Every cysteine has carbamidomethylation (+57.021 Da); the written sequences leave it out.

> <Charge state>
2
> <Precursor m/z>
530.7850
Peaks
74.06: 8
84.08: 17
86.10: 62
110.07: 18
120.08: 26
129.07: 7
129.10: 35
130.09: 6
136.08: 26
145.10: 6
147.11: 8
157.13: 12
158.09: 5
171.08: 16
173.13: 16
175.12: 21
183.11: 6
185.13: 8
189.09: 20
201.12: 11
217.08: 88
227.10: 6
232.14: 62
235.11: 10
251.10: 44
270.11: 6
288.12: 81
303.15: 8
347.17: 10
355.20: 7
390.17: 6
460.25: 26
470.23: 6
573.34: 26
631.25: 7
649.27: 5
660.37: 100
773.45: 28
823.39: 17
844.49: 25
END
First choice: TDALSIIDGR
Assignment confidence: firm, 99%
Chemical formula: C44H77N13O17 | Monoisotopic mass: 1059.5560 Da | Intensity explained: 69% | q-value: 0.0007 | From protein: Low temperature viability protein (SMACR_04424, A0A8S8ZR02) | Precursor neutral mass: 1059.555 Da
Marked peaks:
y(1) +R: 175.12
y(2) +G: 232.14
y(3) +D: 347.17
y(4) +I: 460.25
y(5) +I: 573.34
y(6) +S: 660.37
y(7) +L: 773.45
y(8) +A: 844.49
b(2) +TD: 217.08
b(3) +A: 288.12
y(1)-NH3: 158.09
b(3)-H2O: 270.11
b(5)-H2O: 470.23
a(1): 74.06
a(2): 189.09
internal-AL-CO: 157.13
internal-LS-CO: 173.13
internal-LS-H2O: 183.11
internal-AL: 185.13
internal-LS: 201.12
Imm-L/I: 86.10

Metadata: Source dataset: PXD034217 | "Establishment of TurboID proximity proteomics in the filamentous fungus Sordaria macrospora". The specimen is from Sordaria macrospora. Proteins were cut into peptides with trypsin. MS/MS acquired on Q Exactive HF. These are deconvoluted peaks, so an ion of higher charge, the precursor included, can appear at its 1+ m/z.